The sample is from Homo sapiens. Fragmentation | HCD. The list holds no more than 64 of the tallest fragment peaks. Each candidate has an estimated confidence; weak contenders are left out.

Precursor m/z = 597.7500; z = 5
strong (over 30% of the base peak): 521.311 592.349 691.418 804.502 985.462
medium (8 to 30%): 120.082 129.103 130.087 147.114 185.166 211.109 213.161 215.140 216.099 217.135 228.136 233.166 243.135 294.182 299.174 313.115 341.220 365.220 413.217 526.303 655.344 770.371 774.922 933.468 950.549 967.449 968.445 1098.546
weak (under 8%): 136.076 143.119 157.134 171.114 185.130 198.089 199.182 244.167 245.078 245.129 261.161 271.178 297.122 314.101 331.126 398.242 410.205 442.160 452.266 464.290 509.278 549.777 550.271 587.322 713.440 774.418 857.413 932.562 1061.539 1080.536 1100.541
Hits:
#1 [Carbamyl]-LQLKMIGIKKVQGGALEDSQLVAGVAFK: fairly high
PTMs: carbamylation on the N-terminus
Elemental formula: C134H230N36O38S
Calculated monoisotopic mass: 2983.6892 Da
Error: +8.2 ppm
Bond coverage: 10 of 27
Source protein: T-complex protein 1 subunit eta (CCT7, Q99832)
Location: 190-217
Taxon: Homo sapiens
Observed mass: 2983.714 Da
Order not shown by the fragments: L1-L3, K4-S19
Matched peaks:
- y7, 691.418
- y6, 592.349
- y5, 521.311
- y8, 804.502
- internal-VQ, 228.136
- y3, 365.220
- internal-LE, 243.135
- internal-LE-CO, 215.140
- y2, 294.182
- y1, 147.114
- F immonium, 120.082
- a1, 129.103
- internal-LV-CO, 185.166
- internal-QLV, 341.220
- internal-SQ, 216.099
- internal-GGAL, 299.174
- y1-NH3, 130.087
- internal-DSQ-H2O, 313.115
- internal-LV, 213.161
- internal-DSQ, 331.126
- y5^2+, 261.161
- internal-AL, 185.130
- b3, 398.242
- internal-SQ-H2O, 198.089
- y4, 464.290
- internal-ED, 245.078
- internal-IG, 171.114
- internal-AL-CO, 157.134
- internal-IG-CO, 143.119
- y9, 932.562